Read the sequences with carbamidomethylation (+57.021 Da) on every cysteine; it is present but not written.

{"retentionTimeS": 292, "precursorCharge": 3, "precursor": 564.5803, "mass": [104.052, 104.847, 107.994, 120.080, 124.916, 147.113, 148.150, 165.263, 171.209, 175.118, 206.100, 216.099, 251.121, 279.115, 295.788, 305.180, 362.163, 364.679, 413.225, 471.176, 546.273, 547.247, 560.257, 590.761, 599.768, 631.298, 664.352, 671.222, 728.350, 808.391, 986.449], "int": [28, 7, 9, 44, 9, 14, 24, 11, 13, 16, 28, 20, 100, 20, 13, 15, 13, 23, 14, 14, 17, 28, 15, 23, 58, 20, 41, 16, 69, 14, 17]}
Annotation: 175.118: y1; 413.225: y3; 560.257: y4; 631.298: y5; 728.350: y6; 364.679: y6++; 986.449: y9; 599.768: y11++; 279.115: b2; 664.352: y6-CH4SO; 590.761: y11-H2O++; 251.121: a2; 216.099: internal-TN; 104.052: imm(M); 120.080: imm(F)
Peptide: MFTNPDNGSPAM[Oxidation]THR
Probability: 99%
Not ruled out: none in contention
PTMs: oxidation on M12
Formula: C69H106N22O24S2
Calculated mass: 1690.7192 Da
Error: -0.1 ppm
Intensity explained: 68%
Bonds covered: 8 of 14
Neutral mass: 1690.719 Da

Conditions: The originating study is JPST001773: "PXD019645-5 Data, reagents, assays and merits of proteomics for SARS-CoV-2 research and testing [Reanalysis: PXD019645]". Protease used: trypsin. What were the spectra measured on? Orbitrap Fusion Lumos.